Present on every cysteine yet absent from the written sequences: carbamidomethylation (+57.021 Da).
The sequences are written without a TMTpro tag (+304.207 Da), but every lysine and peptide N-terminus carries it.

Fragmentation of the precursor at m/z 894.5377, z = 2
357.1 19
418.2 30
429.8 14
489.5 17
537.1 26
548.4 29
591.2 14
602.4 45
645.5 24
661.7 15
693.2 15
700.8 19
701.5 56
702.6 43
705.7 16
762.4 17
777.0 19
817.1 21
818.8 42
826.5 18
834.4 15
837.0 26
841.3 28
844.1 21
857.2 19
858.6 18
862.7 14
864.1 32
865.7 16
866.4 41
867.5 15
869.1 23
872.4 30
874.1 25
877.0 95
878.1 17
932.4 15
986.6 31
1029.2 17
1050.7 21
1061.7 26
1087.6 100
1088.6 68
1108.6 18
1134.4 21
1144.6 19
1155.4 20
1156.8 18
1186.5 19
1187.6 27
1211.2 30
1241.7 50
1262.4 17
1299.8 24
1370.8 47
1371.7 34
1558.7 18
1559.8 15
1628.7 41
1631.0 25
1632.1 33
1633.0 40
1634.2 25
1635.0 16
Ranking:
1) LALVTGASGGIGAAVAR: probable, 90%
Elemental formula: C72[13C]7H139N21[15N]2O23 | Species: Homo sapiens | Precursor neutral mass: 1787.061 Da | Order not shown by the fragments: G6-A7, S8-R17
Identified fragments:
- y10++, 429.8
- y12, 986.6
- y13, 1087.6
- y14, 1186.5
- y15, 1299.8
- y16, 1370.8
- b1, 418.2
- b3, 602.4
- b4, 701.5
- y13 M+1, 1088.6
- y16 M+1, 1371.7

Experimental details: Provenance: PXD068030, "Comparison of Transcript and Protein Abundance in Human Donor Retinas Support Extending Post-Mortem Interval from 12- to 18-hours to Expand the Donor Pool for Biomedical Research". Source organism: Homo sapiens. Sample details: material: retina (macular punch inferior to fovea); mixed in multiplex: post-mortem interval 12 h and 18 h, 7 donors; fraction: high pH fraction 90% acetonitrile. The sample was digested using trypsin. Note that the data were acquired on Orbitrap Eclipse with CID fragmentation. Fragment masses are of low resolution, good to about 0.5 m/z.